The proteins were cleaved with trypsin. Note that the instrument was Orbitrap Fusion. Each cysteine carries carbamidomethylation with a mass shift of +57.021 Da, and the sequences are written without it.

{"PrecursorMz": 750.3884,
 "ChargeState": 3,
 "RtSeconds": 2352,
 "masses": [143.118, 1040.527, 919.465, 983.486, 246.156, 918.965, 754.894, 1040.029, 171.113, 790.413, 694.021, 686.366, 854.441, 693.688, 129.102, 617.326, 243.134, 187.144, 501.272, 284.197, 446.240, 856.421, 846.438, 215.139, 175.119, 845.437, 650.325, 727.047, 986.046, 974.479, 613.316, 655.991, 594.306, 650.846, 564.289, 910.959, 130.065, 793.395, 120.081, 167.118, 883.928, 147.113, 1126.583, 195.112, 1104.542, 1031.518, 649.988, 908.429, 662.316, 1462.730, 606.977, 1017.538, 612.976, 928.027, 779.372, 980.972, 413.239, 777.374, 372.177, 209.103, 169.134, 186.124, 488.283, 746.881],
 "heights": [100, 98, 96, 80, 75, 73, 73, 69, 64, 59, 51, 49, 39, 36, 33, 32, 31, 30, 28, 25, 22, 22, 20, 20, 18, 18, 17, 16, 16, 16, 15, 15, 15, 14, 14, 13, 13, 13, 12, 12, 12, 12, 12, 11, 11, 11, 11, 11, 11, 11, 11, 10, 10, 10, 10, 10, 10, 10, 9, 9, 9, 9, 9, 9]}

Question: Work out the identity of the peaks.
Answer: a2 at 143.118; y18^2+i at 1040.527; y16^2+i at 919.465; y17^2 at 983.486; y2 at 246.156; y16^2 at 918.965; y13^2 at 754.894; y18^2 at 1040.029; b2 at 171.113; y14^2 at 790.413; y18^3+i at 694.021; y12^2 at 686.366; y15^2 at 854.441; y18^3 at 693.688; y5 at 617.326; internal LE at 243.134; y8^2 at 501.272; b3 at 284.197; internal LE-CO at 215.139; y1 at 175.119; y7 at 845.437; y17-H2O^2 at 974.479; y17^3 at 655.991; y10^2 at 594.306; y11^2 at 650.846; y18-NH3^2 at 1031.518; b4 at 413.239; internal LEE at 372.177; internal AH at 209.103; y4 at 488.283

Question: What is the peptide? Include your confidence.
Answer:
1. AVLEEQAHALADRLDELEAR (firm)